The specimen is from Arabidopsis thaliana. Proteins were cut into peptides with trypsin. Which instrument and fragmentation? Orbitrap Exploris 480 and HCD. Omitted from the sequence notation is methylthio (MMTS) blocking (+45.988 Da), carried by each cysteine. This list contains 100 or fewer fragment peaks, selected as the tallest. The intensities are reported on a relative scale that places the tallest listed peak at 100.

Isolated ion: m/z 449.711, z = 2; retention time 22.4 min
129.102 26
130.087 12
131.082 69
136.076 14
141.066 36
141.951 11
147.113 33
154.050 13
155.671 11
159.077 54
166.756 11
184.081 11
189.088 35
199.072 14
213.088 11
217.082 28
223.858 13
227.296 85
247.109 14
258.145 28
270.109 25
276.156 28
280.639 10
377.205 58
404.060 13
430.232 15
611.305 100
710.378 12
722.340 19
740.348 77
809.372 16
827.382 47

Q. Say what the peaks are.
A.
y1-H2O+: 129.102
y1-NH3+: 130.087
a2+: 131.082
Y immonium: 136.076
b2-H2O+: 141.066
y1+: 147.113
b2+: 159.077
int. SE-CO: 189.088
int. SE-H2O: 199.072
int. SE: 217.082
y2-H2O+: 258.145
b3-H2O+: 270.109
y2+: 276.156
y3+: 377.205
y4-H2O+: 430.232
y5+: 611.305
y6-H2O+: 722.340
y6+: 740.348
y7-H2O+: 809.372
y7+: 827.382

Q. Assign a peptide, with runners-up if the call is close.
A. ASEYATEK (99%)

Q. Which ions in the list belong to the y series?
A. y1, y2, y3, y5, y6 and y7.

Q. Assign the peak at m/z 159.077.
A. The signal at m/z 159.077 is annotated b2+: the first 2 residues (AS), charge 1+.

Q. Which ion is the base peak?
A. Identity of m/z 611.305: y5+ - the last 5 residues (YATEK), charge 1+.